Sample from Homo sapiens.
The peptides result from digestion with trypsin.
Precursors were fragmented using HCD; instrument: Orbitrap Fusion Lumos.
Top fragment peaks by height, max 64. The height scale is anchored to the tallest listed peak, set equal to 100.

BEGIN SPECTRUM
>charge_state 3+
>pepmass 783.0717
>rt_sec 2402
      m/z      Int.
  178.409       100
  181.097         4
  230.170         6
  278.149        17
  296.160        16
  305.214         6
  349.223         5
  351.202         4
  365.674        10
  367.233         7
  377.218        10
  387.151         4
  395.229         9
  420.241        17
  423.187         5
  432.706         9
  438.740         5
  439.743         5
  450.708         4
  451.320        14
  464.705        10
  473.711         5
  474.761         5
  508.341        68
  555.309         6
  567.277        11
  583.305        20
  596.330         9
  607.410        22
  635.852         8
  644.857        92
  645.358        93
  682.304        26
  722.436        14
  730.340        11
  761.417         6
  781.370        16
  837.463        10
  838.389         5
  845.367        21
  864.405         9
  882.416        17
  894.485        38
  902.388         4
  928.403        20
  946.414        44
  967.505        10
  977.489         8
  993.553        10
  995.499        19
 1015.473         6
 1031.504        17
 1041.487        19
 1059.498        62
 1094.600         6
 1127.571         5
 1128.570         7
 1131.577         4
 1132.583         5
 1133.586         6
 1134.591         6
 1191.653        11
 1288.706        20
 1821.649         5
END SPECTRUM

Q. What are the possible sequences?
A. [TMTpro]-DYM[Oxidation]DTLPPTVGDDVGK[TMTpro] - near certain

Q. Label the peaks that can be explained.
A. {"internal-PPT-H2O": 278.149, "internal-PPT": 296.160, "whole tag": 305.214, "internal-VGDD": 387.151, "internal-PPTV": 395.229, "b1": 420.241, "y6-H2O^2": 438.740, "y1": 451.320, "y2": 508.341, "a2": 555.309, "internal-PPTVGD": 567.277, "b2": 583.305, "y9^2": 596.330, "y3": 607.410, "y10-H2O^2": 635.852, "y10^2": 644.857, "y10^2 M+1": 645.358, "y4": 722.436, "b3": 730.340, "b4-CH4SO": 781.370, "y5": 837.463, "b4": 845.367, "b5-CH4SO": 882.416, "y6": 894.485, "b5-H2O": 928.403, "b5": 946.414, "y7": 993.553, "b6-CH4SO": 995.499, "a6": 1031.504, "b6-H2O": 1041.487, "b6": 1059.498, "y8": 1094.600, "y9": 1191.653, "y10": 1288.706}

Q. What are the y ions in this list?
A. y1, y2, y3, y4, y5, y6, y7, y8, y9 and y10.